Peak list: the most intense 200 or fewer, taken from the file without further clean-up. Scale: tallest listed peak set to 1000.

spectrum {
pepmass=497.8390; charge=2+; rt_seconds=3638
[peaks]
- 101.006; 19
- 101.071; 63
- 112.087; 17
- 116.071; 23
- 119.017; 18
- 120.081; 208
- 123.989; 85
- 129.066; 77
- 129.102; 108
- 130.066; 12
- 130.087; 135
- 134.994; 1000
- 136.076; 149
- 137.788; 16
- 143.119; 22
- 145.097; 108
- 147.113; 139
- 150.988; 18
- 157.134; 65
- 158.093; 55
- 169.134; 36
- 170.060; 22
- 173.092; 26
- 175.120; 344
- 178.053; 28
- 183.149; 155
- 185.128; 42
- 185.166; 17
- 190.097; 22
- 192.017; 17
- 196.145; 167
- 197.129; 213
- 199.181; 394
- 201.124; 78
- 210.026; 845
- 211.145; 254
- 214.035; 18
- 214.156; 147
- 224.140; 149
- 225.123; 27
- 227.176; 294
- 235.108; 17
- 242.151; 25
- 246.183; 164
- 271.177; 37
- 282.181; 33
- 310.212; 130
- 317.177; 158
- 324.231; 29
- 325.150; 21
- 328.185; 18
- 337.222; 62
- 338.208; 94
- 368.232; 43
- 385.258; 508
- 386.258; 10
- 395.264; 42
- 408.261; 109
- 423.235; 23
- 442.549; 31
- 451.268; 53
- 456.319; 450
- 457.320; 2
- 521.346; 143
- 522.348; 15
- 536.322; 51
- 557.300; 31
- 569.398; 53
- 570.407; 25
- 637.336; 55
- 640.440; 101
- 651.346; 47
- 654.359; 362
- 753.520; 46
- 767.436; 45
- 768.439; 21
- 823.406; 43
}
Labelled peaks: 147.113: y1 +K; 246.183: y2 +V; 456.319: y4 +PL; 569.398: y5 +L; 640.440: y6 +A; 753.520: y7 +L; 242.151: b2 +QL; 129.102: y1-H2O; 130.087: y1-NH3; 224.140: b2-H2O; 225.123: b2-NH3; 337.222: b3-H2O; 338.208: b3-NH3; 408.261: b4-H2O; 521.346: b5-H2O; 101.071: a1; 214.156: a2; 282.181: internal-ALP; 310.212: internal-PLV; 324.231: internal-LPL; 395.264: internal-LALP; 457.320: y4 isotope; 522.348: b5-H2O isotope; 570.407: y5 isotope
Proposed peptide: QLLALPLVK (99%)
Formula: C48H87N11O11
Monoisotopic mass: 993.6587 Da
Bond coverage: 6 of 8
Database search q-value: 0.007
Source protein: SSD domain-containing protein (HMPREF9195_00401, A0AA87NNA2)
Measured neutral mass: 993.663 Da
Order taken from the database: Q1-L2, P6-L7

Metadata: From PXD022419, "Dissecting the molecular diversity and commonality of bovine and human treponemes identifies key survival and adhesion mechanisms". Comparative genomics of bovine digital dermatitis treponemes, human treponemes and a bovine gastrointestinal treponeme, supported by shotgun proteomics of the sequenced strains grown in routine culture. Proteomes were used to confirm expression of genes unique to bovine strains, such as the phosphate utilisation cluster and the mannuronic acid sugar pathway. Experimental condition: organism: Treponema sp. T19; material: cell pellet. Enzymatic digestion was performed using trypsin. The experiment used Q Exactive as its mass spectrometer.